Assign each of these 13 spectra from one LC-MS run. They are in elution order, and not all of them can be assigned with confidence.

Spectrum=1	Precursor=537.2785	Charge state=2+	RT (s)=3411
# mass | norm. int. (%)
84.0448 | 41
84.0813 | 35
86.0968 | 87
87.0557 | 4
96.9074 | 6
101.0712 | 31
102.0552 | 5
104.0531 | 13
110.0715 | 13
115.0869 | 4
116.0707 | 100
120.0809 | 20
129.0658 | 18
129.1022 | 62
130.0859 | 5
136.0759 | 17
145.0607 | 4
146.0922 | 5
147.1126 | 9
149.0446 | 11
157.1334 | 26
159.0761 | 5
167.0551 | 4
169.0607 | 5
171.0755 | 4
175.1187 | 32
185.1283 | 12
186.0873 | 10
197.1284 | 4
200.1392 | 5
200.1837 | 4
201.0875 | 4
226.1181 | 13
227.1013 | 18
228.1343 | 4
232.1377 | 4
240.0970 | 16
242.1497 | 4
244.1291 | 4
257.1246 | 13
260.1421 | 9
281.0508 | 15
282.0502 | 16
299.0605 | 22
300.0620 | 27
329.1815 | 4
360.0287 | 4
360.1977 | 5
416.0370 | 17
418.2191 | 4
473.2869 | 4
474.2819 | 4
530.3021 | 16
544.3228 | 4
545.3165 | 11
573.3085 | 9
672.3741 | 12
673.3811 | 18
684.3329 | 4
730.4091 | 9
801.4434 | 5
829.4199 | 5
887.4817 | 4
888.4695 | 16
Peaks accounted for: y1 +P = 116.0707, y2 +Q = 244.1291, b2 +MK = 260.1421, b5 +AEL = 573.3085, b7 +QQ = 829.4199, y2-H2O = 226.1181, y2-NH3 = 227.1013, b6-NH3 = 684.3329, int(KAE) = 329.1815, Imm-E-H2O = 84.0448, Imm-K-NH3 = 84.0813, Imm-L/I = 86.0968, Imm-Q = 101.0712, Imm-E = 102.0552, Imm-M = 104.0531
Candidates:
1. MKAELQQQP picked at isotope +1 (strong)
Mods: none
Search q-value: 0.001
Observed mass: 1072.542 Da (M+1 peak)

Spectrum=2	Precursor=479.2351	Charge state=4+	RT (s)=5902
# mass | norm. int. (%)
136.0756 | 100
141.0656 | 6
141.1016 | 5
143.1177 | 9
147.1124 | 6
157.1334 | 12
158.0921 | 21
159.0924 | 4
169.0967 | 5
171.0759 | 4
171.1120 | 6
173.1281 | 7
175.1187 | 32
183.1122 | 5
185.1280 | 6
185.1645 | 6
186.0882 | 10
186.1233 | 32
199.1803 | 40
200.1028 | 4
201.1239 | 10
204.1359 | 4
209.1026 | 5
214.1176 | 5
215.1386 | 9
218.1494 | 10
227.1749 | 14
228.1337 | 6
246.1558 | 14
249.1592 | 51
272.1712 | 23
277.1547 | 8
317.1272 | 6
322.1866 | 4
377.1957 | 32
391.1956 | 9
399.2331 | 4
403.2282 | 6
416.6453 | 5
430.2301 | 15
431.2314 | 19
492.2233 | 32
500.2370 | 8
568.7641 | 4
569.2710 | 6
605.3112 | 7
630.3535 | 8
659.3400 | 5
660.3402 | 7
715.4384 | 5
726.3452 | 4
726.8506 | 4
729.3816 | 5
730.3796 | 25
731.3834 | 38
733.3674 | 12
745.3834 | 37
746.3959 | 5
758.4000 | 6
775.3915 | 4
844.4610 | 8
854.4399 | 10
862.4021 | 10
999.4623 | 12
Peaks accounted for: y1 +R = 175.1187, y2 +A = 246.1558, y3 +M = 377.1957, y4 +D = 492.2233, y5 +L = 605.3112, y7 +GA = 733.3674, y8 +E = 862.4021, y9 +H = 999.4623, y9++ = 500.2370, y10++ +H = 568.7641, y13++ +MIA = 726.3452, b2 +YI = 277.1547, b3 +N = 391.1956, y1-NH3 = 158.0921, a2 = 249.1592, int(IA-CO) = 157.1334, int(IA) = 185.1280, int(NA) = 186.0882, int(AH) = 209.1026, int(IN) = 228.1337, int(NAM) = 317.1272, int(IAH) = 322.1866, Imm-Y = 136.0756, y10++ isotope = 569.2710, y13++ isotope = 726.8506
Candidates:
1. YINAMIAHHEGALDMAR picked at isotope +1 (very strong)
Mods: none
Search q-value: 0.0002
Observed mass: 1912.911 Da (M+1 peak)

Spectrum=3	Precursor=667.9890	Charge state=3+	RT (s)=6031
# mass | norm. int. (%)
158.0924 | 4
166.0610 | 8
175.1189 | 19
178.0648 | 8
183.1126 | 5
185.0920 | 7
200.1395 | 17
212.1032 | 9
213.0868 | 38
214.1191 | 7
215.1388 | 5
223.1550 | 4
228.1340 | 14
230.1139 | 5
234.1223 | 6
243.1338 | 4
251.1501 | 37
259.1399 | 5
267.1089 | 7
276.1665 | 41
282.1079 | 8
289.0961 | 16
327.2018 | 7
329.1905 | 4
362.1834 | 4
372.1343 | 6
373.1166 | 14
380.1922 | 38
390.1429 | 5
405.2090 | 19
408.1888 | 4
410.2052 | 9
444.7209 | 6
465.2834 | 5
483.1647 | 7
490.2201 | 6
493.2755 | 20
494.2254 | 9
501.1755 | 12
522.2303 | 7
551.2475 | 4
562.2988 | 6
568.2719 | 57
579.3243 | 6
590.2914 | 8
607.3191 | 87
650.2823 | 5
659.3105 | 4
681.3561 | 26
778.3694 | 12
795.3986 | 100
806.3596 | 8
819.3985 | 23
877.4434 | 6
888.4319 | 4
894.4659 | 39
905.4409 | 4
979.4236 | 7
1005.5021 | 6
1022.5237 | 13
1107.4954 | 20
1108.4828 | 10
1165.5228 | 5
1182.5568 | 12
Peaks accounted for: y1 +R = 175.1189, y2 +T = 276.1665, y3 +E = 405.2090, y4 +Y = 568.2719, y5 +L = 681.3561, y6 +N = 795.3986, y7 +V = 894.4659, y8 +Q = 1022.5237, y9 +C[Carbamidomethyl] = 1182.5568, b2 +IH = 251.1501, b3 +E = 380.1922, b4 +I = 493.2755, b5 +N = 607.3191, b7 +PD = 819.3985, b7++ = 410.2052, b8 +C[Carbamidomethyl] = 979.4236, b8++ = 490.2201, b9 +Q = 1107.4954, y1-NH3 = 158.0924, y2-NH3 = 259.1399, y4-NH3 = 551.2475, y6-NH3 = 778.3694, y7-NH3 = 877.4434, y8-NH3 = 1005.5021, y9-NH3 = 1165.5228, b3-H2O = 362.1834, b5-NH3 = 590.2914, a2 = 223.1550, a4 = 465.2834, a5 = 579.3243, int(PD-CO) = 185.0920, int(IN-CO) = 200.1395, int(NP) = 212.1032, int(PD) = 213.0868, int(VN) = 214.1191, int(EI-CO) = 215.1388, int(IN) = 228.1340, int(EI) = 243.1338, int(HE) = 267.1089, int(C[Carbamidomethyl]Q) = 289.0961, int(VNL) = 327.2018, int(PDC[Carbamidomethyl]) = 373.1166, int(PDC[Carbamidomethyl]Q) = 501.1755
Candidates:
1. IHEINPDC[Carbamidomethyl]QVNLYETR picked at isotope +1 (very strong)
Mods: carbamidomethylation on C8
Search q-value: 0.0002
Observed mass: 2000.945 Da (M+1 peak)

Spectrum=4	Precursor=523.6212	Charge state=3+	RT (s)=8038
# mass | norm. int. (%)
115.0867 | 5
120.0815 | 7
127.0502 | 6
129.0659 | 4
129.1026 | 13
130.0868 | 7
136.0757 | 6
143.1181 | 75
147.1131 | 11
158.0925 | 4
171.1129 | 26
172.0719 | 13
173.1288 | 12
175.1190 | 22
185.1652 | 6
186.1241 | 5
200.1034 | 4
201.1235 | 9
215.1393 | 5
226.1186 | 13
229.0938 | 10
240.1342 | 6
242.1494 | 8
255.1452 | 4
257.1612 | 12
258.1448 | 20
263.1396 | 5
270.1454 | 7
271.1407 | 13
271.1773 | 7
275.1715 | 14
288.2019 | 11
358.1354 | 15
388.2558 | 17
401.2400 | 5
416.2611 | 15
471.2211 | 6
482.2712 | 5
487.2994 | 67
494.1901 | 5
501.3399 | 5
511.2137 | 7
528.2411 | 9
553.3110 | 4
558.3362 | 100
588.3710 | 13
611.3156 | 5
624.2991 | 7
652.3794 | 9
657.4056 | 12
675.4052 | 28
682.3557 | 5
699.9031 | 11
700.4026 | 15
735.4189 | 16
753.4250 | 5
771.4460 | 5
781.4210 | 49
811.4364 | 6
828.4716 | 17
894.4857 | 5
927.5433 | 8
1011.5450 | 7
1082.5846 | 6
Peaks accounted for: y1 +R = 175.1190, y8 = 927.5433, b5 = 528.2411, y1-NH3 = 158.0925, b5-NH3 = 511.2137, b6-NH3 = 624.2991, a3 = 257.1612
Candidates:
1. QVGQDIQPLTLAER picked at isotope +1 (weak)
2. QLEQTPDKAVALQK (very weak)
The fragments do not clearly separate these candidates.
Observed mass: 1567.842 Da (M+1 peak)

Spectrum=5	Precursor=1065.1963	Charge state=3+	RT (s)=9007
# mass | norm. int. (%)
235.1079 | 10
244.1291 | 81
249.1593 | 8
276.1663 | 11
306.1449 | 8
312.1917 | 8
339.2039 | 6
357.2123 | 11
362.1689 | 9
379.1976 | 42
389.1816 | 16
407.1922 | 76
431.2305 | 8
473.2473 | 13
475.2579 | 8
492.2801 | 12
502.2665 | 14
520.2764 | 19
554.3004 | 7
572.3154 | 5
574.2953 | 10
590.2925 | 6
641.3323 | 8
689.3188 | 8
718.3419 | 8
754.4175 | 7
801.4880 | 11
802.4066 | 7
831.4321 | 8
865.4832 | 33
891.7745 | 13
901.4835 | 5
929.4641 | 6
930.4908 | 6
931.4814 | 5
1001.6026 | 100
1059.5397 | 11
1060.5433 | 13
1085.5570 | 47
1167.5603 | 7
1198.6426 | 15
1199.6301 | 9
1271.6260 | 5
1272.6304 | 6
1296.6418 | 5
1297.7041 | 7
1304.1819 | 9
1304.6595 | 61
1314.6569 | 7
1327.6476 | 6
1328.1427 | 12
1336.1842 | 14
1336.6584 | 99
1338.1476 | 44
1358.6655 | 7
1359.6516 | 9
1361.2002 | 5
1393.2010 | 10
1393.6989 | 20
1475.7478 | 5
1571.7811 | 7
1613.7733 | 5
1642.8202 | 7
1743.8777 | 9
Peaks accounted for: y2 +TR = 276.1663, y5 +ANE = 590.2925, y6 +Q = 718.3419, y7 +L = 831.4321, y8 +V = 930.4908, y9 +E = 1059.5397, y11 +PD = 1271.6260, y12 +S = 1358.6655, y16++ = 929.4641, y20++ = 1167.5603, y23++ +PLQ = 1336.6584, y24++ +I = 1393.2010, b3 +TAA = 244.1291, b4 +Y = 407.1922, b5 +I = 520.2764, y23-H2O++ = 1327.6476, b4-H2O = 389.1816, b5-H2O = 502.2665, b24-H2O++ = 1328.1427, a4 = 379.1976, a5 = 492.2801, int(AAY) = 306.1449, int(PLQ) = 339.2039, y9 isotope = 1060.5433, y11 isotope = 1272.6304, y24++ isotope = 1393.6989
Candidates:
1. TAAYIPLQEM[Oxidation]SIN[Deamidated]RVESPDEVLQANETR picked at isotope +2 (strong)
Mods: oxidation on M10 and deamidation on N13
Observed mass: 3192.567 Da (M+2 peak)

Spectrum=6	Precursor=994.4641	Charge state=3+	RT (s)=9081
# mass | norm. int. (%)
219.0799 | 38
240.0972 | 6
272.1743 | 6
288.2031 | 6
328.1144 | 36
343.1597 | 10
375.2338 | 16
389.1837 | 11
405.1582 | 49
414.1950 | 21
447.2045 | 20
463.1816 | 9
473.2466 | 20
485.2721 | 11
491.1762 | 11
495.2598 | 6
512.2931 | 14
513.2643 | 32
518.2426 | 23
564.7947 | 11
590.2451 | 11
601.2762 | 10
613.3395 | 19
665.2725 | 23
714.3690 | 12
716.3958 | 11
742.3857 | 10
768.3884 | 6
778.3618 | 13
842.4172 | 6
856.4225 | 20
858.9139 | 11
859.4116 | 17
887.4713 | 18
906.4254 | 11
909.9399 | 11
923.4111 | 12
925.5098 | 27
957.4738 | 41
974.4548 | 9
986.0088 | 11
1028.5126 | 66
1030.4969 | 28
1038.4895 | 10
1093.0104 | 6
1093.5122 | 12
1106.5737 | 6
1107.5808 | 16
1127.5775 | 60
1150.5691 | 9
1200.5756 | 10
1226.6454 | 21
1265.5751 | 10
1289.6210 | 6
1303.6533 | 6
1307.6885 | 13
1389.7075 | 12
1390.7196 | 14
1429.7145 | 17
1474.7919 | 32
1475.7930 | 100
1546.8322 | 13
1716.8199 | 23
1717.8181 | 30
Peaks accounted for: y2 +IR = 288.2031, y3 +S = 375.2338, y4 +H = 512.2931, y5 +T = 613.3395, y6 +E = 742.3857, y7 +N = 856.4225, y8 +T = 957.4738, y9 +A = 1028.5126, y10 +V = 1127.5775, y11 +V = 1226.6454, y12 +Y = 1389.7075, y15 +PDD = 1716.8199, y15++ = 858.9139, b2 +AM[Oxidation] = 219.0799, b3 +W = 405.1582, b4 +L = 518.2426, y4-NH3 = 495.2598, int(PDD) = 328.1144, int(M[Oxidation]WL) = 447.2045, int(PDDY) = 491.1762, int(PDDYV) = 590.2451, y15++ isotope = 859.4116, y12 isotope = 1390.7196, y15 isotope = 1717.8181
Candidates:
1. AM[Oxidation]WLMLQQDEPDDYVVATNETHSIR picked at isotope +3 (very strong)
Mods: oxidation on M2
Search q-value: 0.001
Observed mass: 2980.370 Da (M+3 peak)

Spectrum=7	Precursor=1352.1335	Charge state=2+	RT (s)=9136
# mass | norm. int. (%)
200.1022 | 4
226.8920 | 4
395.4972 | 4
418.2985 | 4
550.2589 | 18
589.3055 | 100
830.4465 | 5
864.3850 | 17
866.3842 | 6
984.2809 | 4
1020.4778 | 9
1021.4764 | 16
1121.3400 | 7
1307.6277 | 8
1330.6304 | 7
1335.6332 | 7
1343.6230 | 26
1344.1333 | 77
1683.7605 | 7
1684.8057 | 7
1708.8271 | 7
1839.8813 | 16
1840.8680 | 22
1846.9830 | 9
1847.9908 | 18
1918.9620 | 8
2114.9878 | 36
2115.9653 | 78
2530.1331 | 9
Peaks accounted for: y6 = 589.3055, b4 = 550.2589, b7 +QGE = 864.3850, b9 +GV = 1020.4778, b9 isotope = 1021.4764
Candidates:
1. RTYEQGEGVPC[Carbamidomethyl]LFAVYQDASGQAR picked at isotope +1 (very weak)
2. RTYEQGEGVPC[Carbamidomethyl]LFAVYQ[Deamidated]DASGQAR (very weak)
The 1 Da shift has two readings: isotope or deamidation.
Observed mass: 2702.252 Da (M+1 peak)

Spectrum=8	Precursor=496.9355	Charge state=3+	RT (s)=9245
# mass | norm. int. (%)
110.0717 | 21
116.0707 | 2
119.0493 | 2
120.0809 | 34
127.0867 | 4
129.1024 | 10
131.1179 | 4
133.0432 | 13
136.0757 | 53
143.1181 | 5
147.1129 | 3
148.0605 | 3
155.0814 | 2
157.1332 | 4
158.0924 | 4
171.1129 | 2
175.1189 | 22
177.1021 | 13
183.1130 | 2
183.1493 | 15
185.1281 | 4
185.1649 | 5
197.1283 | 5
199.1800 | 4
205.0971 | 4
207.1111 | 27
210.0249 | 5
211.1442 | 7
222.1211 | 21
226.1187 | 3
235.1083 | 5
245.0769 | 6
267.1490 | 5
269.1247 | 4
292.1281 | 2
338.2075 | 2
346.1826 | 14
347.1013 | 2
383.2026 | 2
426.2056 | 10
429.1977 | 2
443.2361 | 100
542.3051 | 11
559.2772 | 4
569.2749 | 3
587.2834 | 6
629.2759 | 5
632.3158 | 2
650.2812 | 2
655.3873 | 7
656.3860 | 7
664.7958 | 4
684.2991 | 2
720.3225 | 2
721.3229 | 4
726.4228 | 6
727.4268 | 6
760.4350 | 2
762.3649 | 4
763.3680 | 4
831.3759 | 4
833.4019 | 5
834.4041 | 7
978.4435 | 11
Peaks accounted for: y1 +R = 175.1189, y3 +GN = 346.1826, y4 +P = 443.2361, y4++ = 222.1211, y5 +V = 542.3051, y6 +L = 655.3873, y7 +A = 726.4228, b2 +AY = 235.1083, b3 +G = 292.1281, b7 = 762.3649, b8 +A = 833.4019, y1-NH3 = 158.0924, y4-NH3 = 426.2056, a2 = 207.1111, int(PG-CO) = 127.0867, int(GI-CO) = 143.1181, int(PG) = 155.0814, int(IA-CO) = 157.1332, int(GI) = 171.1129, int(IA) = 185.1281, int(VP) = 197.1283, int(DE) = 245.0769, int(PGN) = 269.1247, int(DEIA) = 429.1977, Imm-Y = 136.0757, y6 isotope = 656.3860, y7 isotope = 727.4268, b7 isotope = 763.3680, b8 isotope = 834.4041
Candidates:
1. AYGIDEIALVPGNR picked at isotope +1 (very strong)
Mods: none
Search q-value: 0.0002
Observed mass: 1487.785 Da (M+1 peak)

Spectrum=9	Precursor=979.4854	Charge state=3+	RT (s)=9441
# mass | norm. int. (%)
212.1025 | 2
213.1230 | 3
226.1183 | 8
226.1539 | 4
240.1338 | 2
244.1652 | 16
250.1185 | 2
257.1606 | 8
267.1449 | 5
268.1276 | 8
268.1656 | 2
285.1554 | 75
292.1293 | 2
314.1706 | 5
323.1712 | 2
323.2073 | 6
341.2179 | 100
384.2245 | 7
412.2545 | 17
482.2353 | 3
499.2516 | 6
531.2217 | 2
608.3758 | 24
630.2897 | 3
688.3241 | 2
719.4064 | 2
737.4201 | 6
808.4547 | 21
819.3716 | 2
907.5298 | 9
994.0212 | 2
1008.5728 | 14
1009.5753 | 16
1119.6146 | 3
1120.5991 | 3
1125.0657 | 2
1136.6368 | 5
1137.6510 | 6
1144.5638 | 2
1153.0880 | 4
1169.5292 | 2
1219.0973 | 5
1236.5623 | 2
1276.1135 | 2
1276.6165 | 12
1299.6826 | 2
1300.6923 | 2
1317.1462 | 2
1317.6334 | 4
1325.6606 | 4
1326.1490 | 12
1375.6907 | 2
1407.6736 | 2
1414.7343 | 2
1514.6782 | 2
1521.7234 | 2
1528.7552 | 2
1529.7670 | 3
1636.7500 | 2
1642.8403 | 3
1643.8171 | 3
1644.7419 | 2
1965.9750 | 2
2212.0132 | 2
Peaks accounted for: y2 +PK = 244.1652, y3 +P = 341.2179, y18++ = 994.0212, y20++ +FD = 1125.0657, y22++ +MG = 1219.0973, y23++ +D = 1276.6165, y24++ +V = 1326.1490, y25++ +V = 1375.6907, b3 +NAV = 285.1554, b4 +V = 384.2245, b5 +D = 499.2516, b6 +M = 630.2897, y2-H2O = 226.1539, y3-H2O = 323.2073, y21-H2O++ = 1144.5638, y24-H2O++ = 1317.1462, y24-NH3++ = 1317.6334, b3-H2O = 267.1449, b3-NH3 = 268.1276, a3 = 257.1606, int(YQ) = 292.1293, int(VVD) = 314.1706
Candidates:
1. NAVVDMGFDTSKLDN[Deamidated]YQTVAEPVVPPK picked at isotope +1 (moderate)
2. NAVVDMGFDTSKLDNYQ[Deamidated]TVAEPVVPPK picked at isotope +1 (very weak)
Observed mass: 2935.434 Da (M+1 peak)

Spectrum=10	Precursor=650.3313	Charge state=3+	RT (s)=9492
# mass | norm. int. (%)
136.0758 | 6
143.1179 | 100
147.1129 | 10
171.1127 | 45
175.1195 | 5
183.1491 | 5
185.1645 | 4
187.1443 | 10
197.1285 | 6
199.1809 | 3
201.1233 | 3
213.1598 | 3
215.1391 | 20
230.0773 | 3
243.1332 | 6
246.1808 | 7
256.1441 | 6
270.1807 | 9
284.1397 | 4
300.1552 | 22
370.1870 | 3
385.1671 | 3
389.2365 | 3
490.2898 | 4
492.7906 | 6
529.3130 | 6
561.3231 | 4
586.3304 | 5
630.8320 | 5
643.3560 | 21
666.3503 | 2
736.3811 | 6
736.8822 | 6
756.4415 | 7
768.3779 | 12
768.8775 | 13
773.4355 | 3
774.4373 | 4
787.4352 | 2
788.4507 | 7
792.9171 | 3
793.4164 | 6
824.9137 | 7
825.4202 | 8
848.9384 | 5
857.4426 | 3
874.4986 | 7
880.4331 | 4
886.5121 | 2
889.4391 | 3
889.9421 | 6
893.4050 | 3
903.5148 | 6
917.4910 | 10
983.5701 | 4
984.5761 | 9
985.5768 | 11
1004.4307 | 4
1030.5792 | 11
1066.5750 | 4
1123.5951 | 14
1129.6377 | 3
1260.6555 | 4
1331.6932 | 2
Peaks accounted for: nothing assigned
Candidates: no confident match
Observed mass: 1947.972 Da

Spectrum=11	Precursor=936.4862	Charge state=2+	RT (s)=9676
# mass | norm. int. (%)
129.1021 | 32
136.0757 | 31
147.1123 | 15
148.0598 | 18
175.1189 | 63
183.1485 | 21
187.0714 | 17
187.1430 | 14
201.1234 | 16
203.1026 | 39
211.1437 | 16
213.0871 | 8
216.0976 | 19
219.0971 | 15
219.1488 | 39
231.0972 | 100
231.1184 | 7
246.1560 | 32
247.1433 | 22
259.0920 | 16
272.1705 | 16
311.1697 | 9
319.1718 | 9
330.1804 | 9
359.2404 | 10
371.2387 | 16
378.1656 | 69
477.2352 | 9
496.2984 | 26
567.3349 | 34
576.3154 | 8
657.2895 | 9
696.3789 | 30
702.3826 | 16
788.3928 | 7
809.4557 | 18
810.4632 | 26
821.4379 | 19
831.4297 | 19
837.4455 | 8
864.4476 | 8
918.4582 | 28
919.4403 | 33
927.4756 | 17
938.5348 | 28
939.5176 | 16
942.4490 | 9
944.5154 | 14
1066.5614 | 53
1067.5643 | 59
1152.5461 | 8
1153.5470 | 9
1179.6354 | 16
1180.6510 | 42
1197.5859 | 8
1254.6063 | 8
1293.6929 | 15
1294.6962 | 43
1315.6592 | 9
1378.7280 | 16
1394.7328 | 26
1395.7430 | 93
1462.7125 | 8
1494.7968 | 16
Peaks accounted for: y1 +R = 175.1189, y2 +A = 246.1560, y3 +I = 359.2404, y4 +H = 496.2984, y5 +A = 567.3349, y6 +E = 696.3789, y7 +L = 809.4557, y9 +EQ = 1066.5614, y11 +NL = 1293.6929, y12 +T = 1394.7328, b2 +TE = 231.0972, b3 +F = 378.1656, b4 +V = 477.2352, b2-H2O = 213.0871, a2 = 203.1026, precursor-NH3++ = 927.4756, y7 isotope = 810.4632, y9 isotope = 1067.5643, y11 isotope = 1294.6962, y12 isotope = 1395.7430
Candidates:
1. TEFVTNLEQLEAHIAR picked at isotope +1 (strong)
2. TEFVTN[Deamidated]LEQLEAHIAR (very weak)
The 1 Da shift has two readings: isotope or deamidation.
Mods: none
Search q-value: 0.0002
Observed mass: 1870.958 Da (M+1 peak)

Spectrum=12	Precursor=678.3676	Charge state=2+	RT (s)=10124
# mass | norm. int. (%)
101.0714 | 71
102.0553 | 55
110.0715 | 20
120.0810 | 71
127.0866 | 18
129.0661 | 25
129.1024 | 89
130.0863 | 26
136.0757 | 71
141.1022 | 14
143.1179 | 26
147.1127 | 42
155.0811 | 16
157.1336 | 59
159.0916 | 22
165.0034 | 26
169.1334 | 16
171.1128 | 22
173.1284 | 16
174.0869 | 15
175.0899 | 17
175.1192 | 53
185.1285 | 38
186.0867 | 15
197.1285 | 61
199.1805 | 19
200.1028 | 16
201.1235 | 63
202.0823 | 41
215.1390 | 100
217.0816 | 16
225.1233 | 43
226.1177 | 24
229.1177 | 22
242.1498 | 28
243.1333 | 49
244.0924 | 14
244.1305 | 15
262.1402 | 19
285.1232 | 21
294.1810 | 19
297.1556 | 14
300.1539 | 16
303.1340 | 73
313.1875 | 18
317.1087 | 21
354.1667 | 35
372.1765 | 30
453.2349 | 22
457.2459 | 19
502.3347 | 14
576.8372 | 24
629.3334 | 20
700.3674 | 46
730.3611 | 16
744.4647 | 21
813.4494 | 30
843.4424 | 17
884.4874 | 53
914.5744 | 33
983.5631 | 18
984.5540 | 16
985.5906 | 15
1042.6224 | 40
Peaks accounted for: y1 +K = 147.1127, y2 +F = 294.1810, y3 +Y = 457.2459, y5 +TA = 629.3334, y6 +A = 700.3674, y7 +I = 813.4494, y8 +A = 884.4874, y9 +V = 983.5631, b2 +EL = 243.1333, b3 +E = 372.1765, y1-H2O = 129.1024, y1-NH3 = 130.0863, b2-H2O = 225.1233, b3-H2O = 354.1667, b4-H2O = 453.2349, a1 = 102.0553, a2 = 215.1390, int(ATA-H2O) = 226.1177, int(ATA) = 244.1305, int(EVA) = 300.1539, Imm-F = 120.0810, Imm-Y = 136.0757
Candidates:
1. ELEVAIATAYFK picked at isotope +1 (very strong)
Mods: none
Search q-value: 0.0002
Observed mass: 1354.721 Da (M+1 peak)

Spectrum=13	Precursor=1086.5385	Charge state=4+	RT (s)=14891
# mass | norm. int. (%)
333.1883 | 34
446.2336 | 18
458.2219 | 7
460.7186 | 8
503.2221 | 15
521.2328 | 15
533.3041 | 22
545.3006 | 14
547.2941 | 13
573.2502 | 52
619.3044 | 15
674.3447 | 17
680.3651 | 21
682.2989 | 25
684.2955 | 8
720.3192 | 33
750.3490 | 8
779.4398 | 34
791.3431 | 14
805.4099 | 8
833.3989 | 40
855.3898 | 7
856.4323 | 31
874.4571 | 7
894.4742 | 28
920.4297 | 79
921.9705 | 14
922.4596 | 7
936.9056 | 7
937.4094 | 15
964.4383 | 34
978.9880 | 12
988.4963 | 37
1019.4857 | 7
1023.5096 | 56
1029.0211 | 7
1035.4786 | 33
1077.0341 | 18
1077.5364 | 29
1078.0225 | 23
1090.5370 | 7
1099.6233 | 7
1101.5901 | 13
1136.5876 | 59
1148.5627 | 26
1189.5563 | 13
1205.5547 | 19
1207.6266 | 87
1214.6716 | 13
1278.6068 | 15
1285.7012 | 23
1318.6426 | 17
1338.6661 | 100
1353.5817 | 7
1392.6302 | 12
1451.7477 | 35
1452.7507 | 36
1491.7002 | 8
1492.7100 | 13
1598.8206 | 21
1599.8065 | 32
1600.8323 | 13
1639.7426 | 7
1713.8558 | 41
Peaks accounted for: y3 +TGR = 333.1883, y5 +SI = 533.3041, y6 +F = 680.3651, y7 +V = 779.4398, y8 +D = 894.4742, y9 +E = 1023.5096
Candidates:
1. DAILELMKAVDDYIDTPEREVDKPFLMAVEDVFSITGR picked at isotope +2 (weak)
Observed mass: 4342.125 Da (M+2 peak)

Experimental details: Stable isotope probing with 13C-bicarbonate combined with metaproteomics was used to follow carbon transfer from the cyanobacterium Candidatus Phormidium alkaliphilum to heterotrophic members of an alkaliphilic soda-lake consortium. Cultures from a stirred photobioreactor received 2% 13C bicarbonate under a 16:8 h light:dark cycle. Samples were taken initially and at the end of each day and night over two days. Cell pellets lysed in SDT buffer with bead beating and heating; FASP tryptic digestion; nanoLC on 50 cm PepMap C18 column, 260 min gradient, Q Exactive Plus Orbitrap; 13C/12C of peptides by Calis-p. Sample conditions: organism: cyanobacterial consortium (Candidatus Phormidium alkaliphilum with heterotrophic bacteria); material: cell pellet; treatment: 13C-bicarbonate (2% 13C); setting: stirred photobioreactor, 16:8 h light:dark. Digestion protease: trypsin. Fragmentation by HCD.